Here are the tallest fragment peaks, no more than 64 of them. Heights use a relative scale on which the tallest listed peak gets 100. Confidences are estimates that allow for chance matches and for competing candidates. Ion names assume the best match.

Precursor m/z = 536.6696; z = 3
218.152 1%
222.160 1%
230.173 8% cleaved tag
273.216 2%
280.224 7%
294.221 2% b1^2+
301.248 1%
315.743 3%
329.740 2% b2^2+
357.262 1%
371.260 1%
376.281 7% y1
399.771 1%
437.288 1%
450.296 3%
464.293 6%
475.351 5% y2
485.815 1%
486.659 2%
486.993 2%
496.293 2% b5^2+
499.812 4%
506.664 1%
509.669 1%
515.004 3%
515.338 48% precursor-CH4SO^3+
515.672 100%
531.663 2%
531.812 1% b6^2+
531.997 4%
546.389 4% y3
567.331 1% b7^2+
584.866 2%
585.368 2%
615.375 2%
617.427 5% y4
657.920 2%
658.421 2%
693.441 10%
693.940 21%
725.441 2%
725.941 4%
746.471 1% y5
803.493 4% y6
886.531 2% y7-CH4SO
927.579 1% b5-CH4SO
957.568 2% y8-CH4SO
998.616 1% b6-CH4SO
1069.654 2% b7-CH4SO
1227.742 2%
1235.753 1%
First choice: [+229.1629]-K[+229.1629]AM[+15.9949]GEAAVK[+229.1629] 90%
Molecular formula: C62[13C]12H129N14[15N]3O19S | Calculated monoisotopic mass: 1606.9685 Da | Error: +11.5 ppm | Bonds covered: 8 of 8 | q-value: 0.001 | Order not fixed by the main ion series: none

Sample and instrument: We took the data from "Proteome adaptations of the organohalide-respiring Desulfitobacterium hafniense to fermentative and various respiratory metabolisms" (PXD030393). Sample source (organism): Desulfitobacterium hafniense DCB-2. Sample details: strain: DCB-2; material: cells; extract: OFF-Gel peptide fraction; fraction: 11. Enzymatic digestion was performed using trypsin. How were the spectra acquired? On Orbitrap Fusion Lumos, using HCD.